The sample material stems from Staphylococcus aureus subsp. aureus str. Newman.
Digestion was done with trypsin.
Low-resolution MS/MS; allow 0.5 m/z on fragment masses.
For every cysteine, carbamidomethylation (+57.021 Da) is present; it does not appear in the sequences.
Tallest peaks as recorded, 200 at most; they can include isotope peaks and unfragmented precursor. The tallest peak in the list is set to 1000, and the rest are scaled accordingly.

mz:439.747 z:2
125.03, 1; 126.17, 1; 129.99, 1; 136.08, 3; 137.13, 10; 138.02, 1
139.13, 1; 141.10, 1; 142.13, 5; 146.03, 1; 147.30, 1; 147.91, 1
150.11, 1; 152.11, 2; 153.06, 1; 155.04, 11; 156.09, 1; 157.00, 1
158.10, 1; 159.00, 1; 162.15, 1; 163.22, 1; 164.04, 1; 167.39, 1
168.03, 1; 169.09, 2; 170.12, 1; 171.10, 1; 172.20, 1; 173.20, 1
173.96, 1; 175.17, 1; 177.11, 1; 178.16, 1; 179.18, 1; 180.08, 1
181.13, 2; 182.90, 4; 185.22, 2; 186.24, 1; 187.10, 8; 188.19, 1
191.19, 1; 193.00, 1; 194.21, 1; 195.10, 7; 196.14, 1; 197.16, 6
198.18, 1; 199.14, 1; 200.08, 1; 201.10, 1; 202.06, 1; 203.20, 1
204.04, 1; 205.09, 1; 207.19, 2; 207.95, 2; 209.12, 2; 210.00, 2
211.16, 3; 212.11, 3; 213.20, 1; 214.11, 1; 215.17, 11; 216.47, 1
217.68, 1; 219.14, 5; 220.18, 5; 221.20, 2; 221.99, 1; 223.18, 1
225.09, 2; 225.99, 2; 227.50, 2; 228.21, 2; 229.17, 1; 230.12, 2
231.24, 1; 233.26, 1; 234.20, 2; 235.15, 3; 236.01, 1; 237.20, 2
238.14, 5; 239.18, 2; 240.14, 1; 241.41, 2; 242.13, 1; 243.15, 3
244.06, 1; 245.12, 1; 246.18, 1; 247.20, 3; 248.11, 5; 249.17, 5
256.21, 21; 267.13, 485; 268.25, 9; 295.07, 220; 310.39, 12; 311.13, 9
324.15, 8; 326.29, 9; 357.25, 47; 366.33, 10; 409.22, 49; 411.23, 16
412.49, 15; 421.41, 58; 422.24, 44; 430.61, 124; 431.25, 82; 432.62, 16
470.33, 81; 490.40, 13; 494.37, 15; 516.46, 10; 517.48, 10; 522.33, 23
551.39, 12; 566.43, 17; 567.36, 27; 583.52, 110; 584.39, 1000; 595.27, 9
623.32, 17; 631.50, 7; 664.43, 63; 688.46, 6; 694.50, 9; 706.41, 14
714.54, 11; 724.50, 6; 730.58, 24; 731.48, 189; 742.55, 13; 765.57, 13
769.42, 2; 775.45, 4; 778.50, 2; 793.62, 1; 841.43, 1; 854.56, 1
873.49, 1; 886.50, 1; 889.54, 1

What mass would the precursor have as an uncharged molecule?
Evaluating 2 × (m/z − 1.00728) gives 877.479 Da.

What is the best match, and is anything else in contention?
FFNLTTK(+8), 99%

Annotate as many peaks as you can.
256.21: y2
357.25: y3
470.33: y4
584.39: y5
731.48: y6
295.07: b2
409.22: b3
522.33: b4
567.36: y5-NH3
267.13: a2
430.61: precursor-H2O++

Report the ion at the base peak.
That peak, m/z 584.39, is y5: the last 5 residues (NLTTK), charge 1+.

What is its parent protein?
Uncharacterized protein (NWMN_0663, A0A0H3KEZ6), residues 51 to 57.

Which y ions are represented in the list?
y2, y3, y4, y5 and y6.

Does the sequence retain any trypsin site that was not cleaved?
Zero missed sites.